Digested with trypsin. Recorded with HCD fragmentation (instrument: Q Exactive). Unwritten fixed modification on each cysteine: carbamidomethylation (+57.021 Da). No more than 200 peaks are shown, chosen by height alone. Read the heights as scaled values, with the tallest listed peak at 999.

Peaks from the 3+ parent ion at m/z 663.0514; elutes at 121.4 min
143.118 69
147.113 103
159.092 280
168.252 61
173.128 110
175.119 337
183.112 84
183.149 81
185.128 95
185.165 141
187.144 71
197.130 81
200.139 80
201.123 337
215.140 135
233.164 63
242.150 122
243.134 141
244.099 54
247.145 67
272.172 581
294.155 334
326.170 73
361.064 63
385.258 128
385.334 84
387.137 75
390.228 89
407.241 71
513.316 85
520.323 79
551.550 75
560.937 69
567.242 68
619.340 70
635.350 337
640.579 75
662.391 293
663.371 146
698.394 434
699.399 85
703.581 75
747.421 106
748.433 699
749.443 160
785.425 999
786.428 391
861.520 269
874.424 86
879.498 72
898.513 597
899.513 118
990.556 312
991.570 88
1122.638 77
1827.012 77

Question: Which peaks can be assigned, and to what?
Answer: int LS-CO 173.13 | y1 175.12 | int LS-H2O 183.11 | int LS 201.12 | int LE-CO 215.14 | int QL 242.15 | int LE 243.13 | y2 272.17 | b3 294.16 | y3 385.26 | b4 407.24 | y4 513.32 | b5 520.32 | b6 635.35 | y6 698.39 | y6 isotope 699.40 | b7 748.43 | b7 isotope 749.44 | y7 785.43 | y7 isotope 786.43 | b8 861.52 | y8 898.51 | y8 isotope 899.51 | b9 990.56

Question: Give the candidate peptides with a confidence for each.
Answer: GHVLLDLLEVLSGQQLPR [99%]

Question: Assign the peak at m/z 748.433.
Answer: m/z 748.433 is labelled b7, which refers to the first 7 residues (GHVLLDL), charge 1+.

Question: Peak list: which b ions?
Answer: b3, b4, b5, b6, b7, b8 and b9.

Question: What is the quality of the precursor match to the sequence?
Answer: The m/z should be 663.0493 in theory, so the error is +3.1 ppm.